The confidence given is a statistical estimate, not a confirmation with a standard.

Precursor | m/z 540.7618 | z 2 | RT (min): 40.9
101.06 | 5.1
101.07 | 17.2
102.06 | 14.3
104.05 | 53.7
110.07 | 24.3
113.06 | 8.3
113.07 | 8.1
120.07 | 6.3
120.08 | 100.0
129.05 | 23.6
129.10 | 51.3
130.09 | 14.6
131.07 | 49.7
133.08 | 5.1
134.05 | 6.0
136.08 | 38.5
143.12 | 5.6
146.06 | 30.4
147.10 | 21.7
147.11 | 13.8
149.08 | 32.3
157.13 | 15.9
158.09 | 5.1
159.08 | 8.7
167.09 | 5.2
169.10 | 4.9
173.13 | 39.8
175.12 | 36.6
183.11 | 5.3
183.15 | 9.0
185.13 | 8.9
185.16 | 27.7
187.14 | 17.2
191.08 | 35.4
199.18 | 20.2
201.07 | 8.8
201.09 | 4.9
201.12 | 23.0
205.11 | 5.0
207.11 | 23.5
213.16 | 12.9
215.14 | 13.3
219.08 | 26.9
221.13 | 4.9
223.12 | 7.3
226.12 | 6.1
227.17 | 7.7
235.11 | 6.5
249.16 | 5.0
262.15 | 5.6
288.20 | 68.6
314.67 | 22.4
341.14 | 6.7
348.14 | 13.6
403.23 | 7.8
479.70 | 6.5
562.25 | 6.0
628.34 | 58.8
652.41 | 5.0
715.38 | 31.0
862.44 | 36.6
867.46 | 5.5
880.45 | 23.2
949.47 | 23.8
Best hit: MSFSPQDLR
Confidence: almost certain
Mods: none
Formula: C46H73N13O15S
Mass error: +1.9 ppm
Matched intensity: 47%
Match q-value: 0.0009
Source protein: E3 ubiquitin-protein ligase Itchy homolog (ITCH, Q96J02)
Organism: Homo sapiens
Order not shown by the fragments: P5-Q6
Identified fragments: 101.07 [Q immonium]; 104.05 [M immonium]; 120.08 [F immonium]; 158.09 [y1-NH3]; 175.12 [y1]; 191.08 [a2]; 201.07 [b2-H2O]; 207.11 [SF-CO internal]; 219.08 [b2]; 226.12 [PQ internal]; 235.11 [SF internal]; 288.20 [y2]; 314.67 [y5^2+]; 341.14 [PQD internal]; 348.14 [b3-H2O]; 403.23 [y3]; 628.34 [y5]; 715.38 [y6]; 862.44 [y7]; 949.47 [y8]

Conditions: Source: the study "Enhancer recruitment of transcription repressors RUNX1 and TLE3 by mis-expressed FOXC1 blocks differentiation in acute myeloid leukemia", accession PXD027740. The analysed material came from Homo sapiens. Experimental condition: clinical group: acute myeloid leukemia; treatment: FOXC1 antibody pull-down; extract: RIME immunoprecipitate. Digestion of the proteins employed trypsin. The peptide ions were fragmented by HCD; the mass spectrometer was Q Exactive.